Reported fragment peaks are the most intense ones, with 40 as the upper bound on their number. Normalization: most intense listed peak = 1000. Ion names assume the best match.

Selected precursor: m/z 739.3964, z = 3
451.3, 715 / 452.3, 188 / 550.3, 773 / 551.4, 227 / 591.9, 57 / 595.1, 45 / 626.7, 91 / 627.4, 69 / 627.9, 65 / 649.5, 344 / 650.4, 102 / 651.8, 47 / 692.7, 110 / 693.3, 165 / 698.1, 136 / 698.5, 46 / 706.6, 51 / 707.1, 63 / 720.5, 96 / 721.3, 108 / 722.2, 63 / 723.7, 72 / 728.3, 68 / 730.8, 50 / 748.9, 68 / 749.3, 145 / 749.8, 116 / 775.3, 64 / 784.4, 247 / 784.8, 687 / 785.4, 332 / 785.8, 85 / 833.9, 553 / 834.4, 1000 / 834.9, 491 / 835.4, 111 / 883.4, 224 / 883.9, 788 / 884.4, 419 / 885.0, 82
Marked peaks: y1 = 451.3, y2 = 550.3, y3 = 649.5, y4 = 720.5, b9^2 = 626.7, b10^2 = 692.7, b11^2 = 749.3, b12^2 = 784.8, b13^2 = 833.9, b14^2 = 883.9, y1+i = 452.3, y2+i = 551.4, y3+i = 650.4
Best candidate: (tmtpro)-EMSGDLEEGMLAVVK(tmtpro) (fairly high)
Modifications: a TMTpro tag on the N-terminus and a TMTpro tag on K15 | Calculated monoisotopic mass: 2215.1725 Da | Share of listed intensity explained: 53% | Backbone bonds with an ion: 6 of 14 | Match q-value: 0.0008 | Protein: Annexin A11 (ANXA11, P50995) | Protein's organism: Homo sapiens | Observed mass: 2215.167 Da | Residues the ladder does not order: E1-G9

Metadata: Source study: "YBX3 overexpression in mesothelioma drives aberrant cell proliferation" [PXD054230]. In terms of species, the sample is from Homo sapiens. Sample details: material: cultured cells; mixed conditions: mesothelioma patient-derived cell lines 7T, 8T, 13T and healthy primary control cells. The proteins underwent trypsin digestion. Instrument: Orbitrap Fusion Lumos; fragmentation: CID. Fragment m/z values are accurate only to about 0.5.